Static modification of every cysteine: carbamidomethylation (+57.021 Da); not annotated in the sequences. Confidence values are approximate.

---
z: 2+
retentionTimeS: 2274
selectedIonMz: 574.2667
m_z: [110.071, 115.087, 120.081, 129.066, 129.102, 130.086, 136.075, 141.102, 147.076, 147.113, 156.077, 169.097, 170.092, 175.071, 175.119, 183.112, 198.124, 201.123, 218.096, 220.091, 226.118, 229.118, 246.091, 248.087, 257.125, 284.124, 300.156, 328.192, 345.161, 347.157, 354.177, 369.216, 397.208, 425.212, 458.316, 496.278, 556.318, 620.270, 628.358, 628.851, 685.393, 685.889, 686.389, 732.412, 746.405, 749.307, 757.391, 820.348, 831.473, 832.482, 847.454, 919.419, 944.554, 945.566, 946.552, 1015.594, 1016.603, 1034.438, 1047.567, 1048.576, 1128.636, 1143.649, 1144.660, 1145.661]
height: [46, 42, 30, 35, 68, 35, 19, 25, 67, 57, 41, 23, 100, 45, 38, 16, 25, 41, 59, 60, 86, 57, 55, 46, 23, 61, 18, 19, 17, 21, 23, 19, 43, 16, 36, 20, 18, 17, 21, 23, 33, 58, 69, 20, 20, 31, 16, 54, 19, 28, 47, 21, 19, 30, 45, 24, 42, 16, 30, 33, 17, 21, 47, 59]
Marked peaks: 156.077 = y1 +H | 257.125 = y2 +T | 620.270 = y5 +SEF | 749.307 = y6 +E | 820.348 = y7 +A | 919.419 = y8 +V | 1034.438 = y9 +D | 229.118 = b2 +LD | 328.192 = b3 +V | 201.123 = a2 | 110.071 = imm H | 120.081 = imm F
Proposed peptide: LDVAESEFTH
Estimated confidence: high
Modifications: none; Elemental formula: C50H74N12O19; Precursor error: -0.4 ppm; Explained intensity: 17%; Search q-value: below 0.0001

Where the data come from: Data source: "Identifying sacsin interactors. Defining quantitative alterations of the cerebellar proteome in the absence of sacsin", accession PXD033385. Species listed for the study: Homo sapiens and Mus musculus. Conditions of this sample: strain: C57BL/6; material: cerebellum; genotype: wild type; extract: whole tissue lysate (8 M urea); method: Orbitrap Exploris 480. Digestion: trypsin. The peptide ions were fragmented by HCD.